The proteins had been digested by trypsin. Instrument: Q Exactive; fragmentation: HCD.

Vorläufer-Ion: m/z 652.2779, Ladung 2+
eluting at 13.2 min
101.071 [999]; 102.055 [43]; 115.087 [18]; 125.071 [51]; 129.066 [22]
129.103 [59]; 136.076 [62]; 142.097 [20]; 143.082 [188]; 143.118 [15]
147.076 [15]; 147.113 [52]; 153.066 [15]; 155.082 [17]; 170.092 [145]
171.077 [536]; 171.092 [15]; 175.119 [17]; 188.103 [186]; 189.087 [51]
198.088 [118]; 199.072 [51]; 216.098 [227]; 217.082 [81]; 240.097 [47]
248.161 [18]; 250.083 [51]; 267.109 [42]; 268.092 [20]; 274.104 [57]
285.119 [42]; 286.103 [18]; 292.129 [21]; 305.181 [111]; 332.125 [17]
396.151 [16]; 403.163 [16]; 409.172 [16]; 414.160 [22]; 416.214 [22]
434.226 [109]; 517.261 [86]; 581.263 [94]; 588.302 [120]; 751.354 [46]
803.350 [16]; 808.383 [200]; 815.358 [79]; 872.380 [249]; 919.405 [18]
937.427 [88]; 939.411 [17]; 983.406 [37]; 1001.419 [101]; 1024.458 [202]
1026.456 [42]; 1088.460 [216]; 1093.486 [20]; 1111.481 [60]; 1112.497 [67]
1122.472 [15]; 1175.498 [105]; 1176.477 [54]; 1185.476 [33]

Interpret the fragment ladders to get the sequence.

Since the precursor at m/z 652.2779 has charge 2+, its neutral mass is 1302.541 Da.

y series, read from the C-terminus, starting from water plus a proton (19.018):
y1 147.113: +128.095 = K
y2 248.161: +101.048 = T
y3 305.181: +57.020 = G
y4 434.226: +129.045 = E
y5 581.263: +147.037 = M(+15.99)
y7 815.358: +234.095 = possibly A + Y, or F + S, or H + P (order not shown)
y8 872.380: +57.022 = G
y9 1001.419: +129.039 = E
y10 1088.460: +87.041 = S
y11 1175.498: +87.038 = S
From the end of the y ladder to the whole peptide (MH+): 128.05 = A with the terminal +57.02

The b ions, taken from the N-terminus, build up from a proton (1.007):
b1 129.066: +128.059 = A with the terminal +57.02
b2 216.098: +87.032 = S

Putting the steps together: (cam)-ASSEG[234.095]M(ox)EGTK. This is not a full sequence.

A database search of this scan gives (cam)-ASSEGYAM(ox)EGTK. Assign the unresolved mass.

234.095: YA, 234.100 by calculation
Its calculated mass is 1302.540 Da, and the precursor gives 1302.541.

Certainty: 85%
Ion assignments: [(101.07, "a1"), (872.38, "y8"), (216.10, "b2"), (1088.46, "y10"), (1024.46, "y10-CH4SO"), (808.38, "y8-CH4SO"), (188.10, "a2"), (588.30, "y6-CH4SO"), (198.09, "b2-H2O"), (305.18, "y3"), (434.23, "y4"), (1175.50, "y11"), (1001.42, "y9"), (581.26, "y5"), (937.43, "y9-CH4SO"), (517.26, "y5-CH4SO"), (217.08, "SE internal"), (815.36, "y7"), (136.08, "Y immonium"), (129.10, "y1-H2O"), (274.10, "SEG internal"), (147.11, "y1"), (199.07, "SE-H2O internal"), (189.09, "SE-CO internal"), (102.06, "E immonium"), (285.12, "b3-H2O"), (983.41, "y9-H2O"), (129.07, "b1"), (414.16, "b4-H2O"), (416.21, "y4-H2O"), (292.13, "GYA internal"), (248.16, "y2")]